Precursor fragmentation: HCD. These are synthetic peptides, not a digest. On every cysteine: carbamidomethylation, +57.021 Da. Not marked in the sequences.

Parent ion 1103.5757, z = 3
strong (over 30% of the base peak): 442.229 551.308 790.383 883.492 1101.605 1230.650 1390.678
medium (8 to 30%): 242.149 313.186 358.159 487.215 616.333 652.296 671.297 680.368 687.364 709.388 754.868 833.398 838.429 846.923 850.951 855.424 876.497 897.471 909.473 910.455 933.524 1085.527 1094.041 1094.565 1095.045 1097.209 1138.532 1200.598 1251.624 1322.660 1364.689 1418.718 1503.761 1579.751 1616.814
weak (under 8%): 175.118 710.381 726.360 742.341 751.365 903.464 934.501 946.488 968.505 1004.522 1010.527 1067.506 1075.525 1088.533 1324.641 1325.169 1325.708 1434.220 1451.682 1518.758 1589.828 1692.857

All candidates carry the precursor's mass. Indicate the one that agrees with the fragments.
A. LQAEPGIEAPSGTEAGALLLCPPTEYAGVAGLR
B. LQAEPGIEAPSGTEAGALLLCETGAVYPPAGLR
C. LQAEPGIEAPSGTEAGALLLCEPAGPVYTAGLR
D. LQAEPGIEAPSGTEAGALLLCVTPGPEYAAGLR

Which one? C, LQAEPGIEAPSGTEAGALLLCEPAGPVYTAGLR. Matched b and y ion counts: 16 for A, 18 for B, 21 for C and 16 for D.

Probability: 90%
Interpreted peaks: 175.12 [y_1]; 242.15 [b_2]; 313.19 [b_3]; 442.23 [b_4]; 551.31 [y_11++]; 680.37 [y_6]; 709.39 [b_7]; 838.43 [b_8]; 876.50 [y_8]; 909.47 [b_9]; 933.52 [y_9]; 1075.53 [b_11-H2O]; 1101.61 [y_11]; 1200.60 [y_24++]; 1230.65 [y_12]; 1251.62 [b_13]; 1390.68 [y_13]; 1434.22 [y_29++]; 1451.68 [b_15]; 1503.76 [y_14]; 1579.75 [b_17]; 1692.86 [b_18]